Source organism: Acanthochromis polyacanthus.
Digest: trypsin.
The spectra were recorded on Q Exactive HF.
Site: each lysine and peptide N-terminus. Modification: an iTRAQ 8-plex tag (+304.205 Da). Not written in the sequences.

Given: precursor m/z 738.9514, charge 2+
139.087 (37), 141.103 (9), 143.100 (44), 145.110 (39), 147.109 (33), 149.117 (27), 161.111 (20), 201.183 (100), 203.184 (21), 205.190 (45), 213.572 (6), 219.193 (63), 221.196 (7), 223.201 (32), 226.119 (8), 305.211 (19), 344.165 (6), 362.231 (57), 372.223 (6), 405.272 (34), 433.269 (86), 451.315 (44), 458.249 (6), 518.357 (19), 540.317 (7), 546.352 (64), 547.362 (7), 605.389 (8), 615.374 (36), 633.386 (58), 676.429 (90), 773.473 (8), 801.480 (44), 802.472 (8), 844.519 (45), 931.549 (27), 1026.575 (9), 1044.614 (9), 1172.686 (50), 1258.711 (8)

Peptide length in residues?
It contains 9 residues.

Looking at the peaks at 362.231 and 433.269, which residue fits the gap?
Gap: 71.038 | Match: alanine (A) | Residue mass: 71.037

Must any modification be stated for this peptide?
No modifications to list.

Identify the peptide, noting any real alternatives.
GALSPAPQK
Confidence: 0.99

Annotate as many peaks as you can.
internal-PQ: 226.119
tag ion: 305.211
b1+: 362.231
a2+: 405.272
b2+: 433.269
y1+: 451.315
a3+: 518.357
b3+: 546.352
a4+: 605.389
b4-H2O+: 615.374
b4+: 633.386
y3+: 676.429
b6+: 801.480
y5+: 844.519
y6+: 931.549
b8+: 1026.575

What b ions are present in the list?
b1, b2, b3, b4, b6 and b8.